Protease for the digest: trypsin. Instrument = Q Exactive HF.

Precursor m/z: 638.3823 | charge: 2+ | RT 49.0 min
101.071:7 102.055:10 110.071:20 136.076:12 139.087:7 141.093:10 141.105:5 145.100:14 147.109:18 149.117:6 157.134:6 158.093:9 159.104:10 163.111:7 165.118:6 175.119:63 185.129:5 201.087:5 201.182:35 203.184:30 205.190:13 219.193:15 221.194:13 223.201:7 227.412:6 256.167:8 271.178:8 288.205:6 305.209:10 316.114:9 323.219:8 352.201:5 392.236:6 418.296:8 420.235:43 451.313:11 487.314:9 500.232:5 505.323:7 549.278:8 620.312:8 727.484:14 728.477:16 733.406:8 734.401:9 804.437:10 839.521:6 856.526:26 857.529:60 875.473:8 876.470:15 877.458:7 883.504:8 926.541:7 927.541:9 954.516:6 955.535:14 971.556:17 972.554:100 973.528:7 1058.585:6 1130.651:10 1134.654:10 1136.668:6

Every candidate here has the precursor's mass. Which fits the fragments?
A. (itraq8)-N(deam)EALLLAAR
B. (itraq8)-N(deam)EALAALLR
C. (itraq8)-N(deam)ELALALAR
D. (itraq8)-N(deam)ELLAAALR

Answer B: (itraq8)-N(deam)EALAALLR. b and y ions matched in the spectrum: 7 for A, 10 for B, 6 for C and 6 for D.

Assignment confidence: confident
Fragment assignments: 102.055 imm E | 158.093 y1-NH3+ | 175.119 y1+ | 256.167 internal ALA | 271.178 y2-NH3+ | 288.205 y2+ | 420.235 b1+ | 549.278 b2+ | 620.312 b3+ | 727.484 y7+ | 733.406 b4+ | 804.437 b5+ | 856.526 y8+ | 875.473 b6+